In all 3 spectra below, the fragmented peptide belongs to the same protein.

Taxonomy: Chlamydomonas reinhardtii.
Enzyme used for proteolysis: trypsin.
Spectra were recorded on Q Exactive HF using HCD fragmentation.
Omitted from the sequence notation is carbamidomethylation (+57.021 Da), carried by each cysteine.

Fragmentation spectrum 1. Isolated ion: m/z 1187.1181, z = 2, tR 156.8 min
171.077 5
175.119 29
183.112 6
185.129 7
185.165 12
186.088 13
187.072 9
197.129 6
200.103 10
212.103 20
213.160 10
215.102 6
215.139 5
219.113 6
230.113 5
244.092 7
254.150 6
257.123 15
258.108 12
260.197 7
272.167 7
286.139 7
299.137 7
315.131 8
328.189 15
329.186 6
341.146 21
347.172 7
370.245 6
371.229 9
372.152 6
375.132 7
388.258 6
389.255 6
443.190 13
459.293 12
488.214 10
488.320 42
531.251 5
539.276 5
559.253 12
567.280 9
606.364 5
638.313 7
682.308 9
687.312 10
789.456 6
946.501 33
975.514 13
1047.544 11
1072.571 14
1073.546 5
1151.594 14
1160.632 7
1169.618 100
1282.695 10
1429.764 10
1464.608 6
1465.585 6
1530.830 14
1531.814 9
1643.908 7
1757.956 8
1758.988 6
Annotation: y1 +R = 175.119, y3 +TL = 389.255, y4 +V = 488.320, y7 +SVD = 789.456, y9 +GE = 975.514, y10 +P = 1072.571, y11 +P = 1169.618, y12 +L = 1282.695, y13 +F = 1429.764, y14 +T = 1530.830, y15 +L = 1643.908, y17 +GG = 1757.956, y11-H2O = 1151.594, b3-H2O = 254.150, b12-H2O = 1073.546, int. SAA-H2O = 212.103, int. SAA = 230.113, int. ADG = 244.092, int. AAD = 258.108, int. AADG = 315.131, int. GGLT = 329.186, int. PPGESV = 567.280
Best hit: LGTSAADGGLTFLPPGESVDVTLR
Confidence: 0.99

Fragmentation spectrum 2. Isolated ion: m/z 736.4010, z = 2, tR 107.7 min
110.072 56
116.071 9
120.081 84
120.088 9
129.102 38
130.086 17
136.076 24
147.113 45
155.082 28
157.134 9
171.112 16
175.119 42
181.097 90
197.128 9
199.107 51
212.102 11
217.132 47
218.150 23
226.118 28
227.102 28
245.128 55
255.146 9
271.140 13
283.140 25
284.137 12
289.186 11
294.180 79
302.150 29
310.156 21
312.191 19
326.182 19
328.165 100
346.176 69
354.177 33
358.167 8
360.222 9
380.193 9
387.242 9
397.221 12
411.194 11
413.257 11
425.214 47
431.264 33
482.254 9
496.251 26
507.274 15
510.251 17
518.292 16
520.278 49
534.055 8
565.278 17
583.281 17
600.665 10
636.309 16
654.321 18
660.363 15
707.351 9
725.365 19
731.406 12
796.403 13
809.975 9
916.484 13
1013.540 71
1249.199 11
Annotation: y1 +K = 147.113, y2 +A = 218.150, y3 +A = 289.186, y4 +A = 360.222, y5 +A = 431.264, y6 +S = 518.292, y8 +AA = 660.363, y9 +A = 731.406, y12 +GAG = 916.484, y13 +P = 1013.540, y13++ = 507.274, b2 +FP = 245.128, b3 +T = 346.176, y1-H2O = 129.102, y1-NH3 = 130.086, b3-H2O = 328.165, a2 = 217.132, int. PGA = 226.118, int. AGAA = 271.140, int. PGAG = 283.140, int. PTL-H2O = 294.180, int. PTL = 312.191, int. PGAGA = 354.177, int. PGAGAA = 425.214, imm F = 120.081
Best hit: FPTLPGAGAAASAAAAK
Confidence: 0.99

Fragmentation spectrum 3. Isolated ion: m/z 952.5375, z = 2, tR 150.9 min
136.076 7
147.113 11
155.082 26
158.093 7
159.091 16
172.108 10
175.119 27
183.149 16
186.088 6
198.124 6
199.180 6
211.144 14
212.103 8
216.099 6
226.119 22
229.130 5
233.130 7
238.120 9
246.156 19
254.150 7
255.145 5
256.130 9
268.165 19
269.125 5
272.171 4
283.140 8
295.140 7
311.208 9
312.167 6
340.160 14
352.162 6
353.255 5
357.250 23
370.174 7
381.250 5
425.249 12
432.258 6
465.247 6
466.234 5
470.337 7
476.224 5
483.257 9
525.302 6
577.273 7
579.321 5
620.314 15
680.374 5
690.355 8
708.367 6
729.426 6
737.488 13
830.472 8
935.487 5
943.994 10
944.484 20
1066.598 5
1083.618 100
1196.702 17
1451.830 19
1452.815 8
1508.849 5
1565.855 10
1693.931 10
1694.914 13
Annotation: y1 +R = 175.119, y2 +A = 246.156, y7 = 729.426, y8 +T = 830.472, y11 +PGV = 1083.618, y12 +L = 1196.702, y15 +PGT = 1451.830, y16 +G = 1508.849, y17 +G = 1565.855, y19 +GA = 1693.931, b2 +LP = 211.144, b3 +G = 268.165, b9 = 708.367, y1-NH3 = 158.093, y2-NH3 = 229.130, y11-NH3 = 1066.598, b9-H2O = 690.355, a2 = 183.149, a9 = 680.374, int. PG = 155.082, int. GAG = 186.088, int. GGP = 212.103, int. PGA = 226.119, int. PGT-H2O = 238.120, int. PGV = 254.150, int. PGT = 256.130, int. GGPG = 269.125, int. PGAG = 283.140, int. PGAGG = 340.160, int. PGVTGI = 525.302
Best hit: LPGAGGPGTLPGVTGIIAEAR
Confidence: 0.99

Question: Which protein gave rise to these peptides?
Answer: Deleted in lung and esophageal cancer protein 1 Ig-like domain-containing protein (CHLRE_06g296850v5, A0A2K3DQM4).